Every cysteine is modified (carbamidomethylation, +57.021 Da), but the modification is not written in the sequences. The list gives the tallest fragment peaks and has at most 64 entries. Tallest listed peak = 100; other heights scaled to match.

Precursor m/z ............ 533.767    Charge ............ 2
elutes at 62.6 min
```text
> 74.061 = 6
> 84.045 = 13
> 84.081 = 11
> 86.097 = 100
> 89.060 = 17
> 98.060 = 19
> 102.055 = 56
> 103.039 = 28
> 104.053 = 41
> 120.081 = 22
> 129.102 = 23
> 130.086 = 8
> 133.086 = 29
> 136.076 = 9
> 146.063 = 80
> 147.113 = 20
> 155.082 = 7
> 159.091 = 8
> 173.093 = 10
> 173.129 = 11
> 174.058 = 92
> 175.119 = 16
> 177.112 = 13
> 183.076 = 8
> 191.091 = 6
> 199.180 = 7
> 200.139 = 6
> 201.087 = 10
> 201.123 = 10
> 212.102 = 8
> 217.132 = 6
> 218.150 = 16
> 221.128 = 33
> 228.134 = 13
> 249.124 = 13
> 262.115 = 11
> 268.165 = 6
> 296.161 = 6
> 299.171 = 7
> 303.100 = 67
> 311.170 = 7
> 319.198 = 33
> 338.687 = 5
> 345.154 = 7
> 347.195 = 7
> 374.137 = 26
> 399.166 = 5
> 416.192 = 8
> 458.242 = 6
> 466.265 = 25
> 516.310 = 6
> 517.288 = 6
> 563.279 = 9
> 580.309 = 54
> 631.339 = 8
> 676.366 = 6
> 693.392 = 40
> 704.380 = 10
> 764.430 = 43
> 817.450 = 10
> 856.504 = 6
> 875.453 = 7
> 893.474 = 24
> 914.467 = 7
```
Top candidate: [Acetyl]-MEAINFTAK (99%)
Modified residues: acetylation on the N-terminus; Formula: C47H75N11O15S; Bond coverage: 8 of 8; Protein match: Enoyl reductase (ER) domain-containing protein (PSYICH_LOCUS8533, A0A9P0CY39); Residues: 1-9; Taxon: Psylliodes chrysocephalus
Annotated peaks: 147.113 -> y1 +K; 218.150 -> y2 +A; 319.198 -> y3 +T; 466.265 -> y4 +F; 580.309 -> y5 +N; 693.392 -> y6 +I; 764.430 -> y7 +A; 893.474 -> y8 +E; 174.058 -> b1 +[Acetyl]-M; 303.100 -> b2 +E; 374.137 -> b3 +A; 129.102 -> y1-H2O; 130.086 -> y1-NH3; 200.139 -> y2-H2O; 201.123 -> y2-NH3; 563.279 -> y5-NH3; 676.366 -> y6-NH3; 338.687 -> y6-NH3++; 146.063 -> a1; 155.082 -> internal-TA-H2O; 173.093 -> internal-TA; 183.076 -> internal-EA-H2O; 201.087 -> internal-EA; 221.128 -> internal-FT-CO; 228.134 -> internal-IN; 249.124 -> internal-FT; 299.171 -> internal-AIN; 74.061 -> immonium T; 84.045 -> immonium E-H2O; 84.081 -> immonium K-NH3; 86.097 -> immonium L/I; 102.055 -> immonium E; 104.053 -> immonium M; 120.081 -> immonium F

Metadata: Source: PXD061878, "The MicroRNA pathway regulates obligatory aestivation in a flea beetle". Biological source: Psylliodes chrysocephalus. The sample: material: whole body, adult females (pool of 4). For digestion, trypsin was used. Note that the data were acquired on Q Exactive with HCD fragmentation.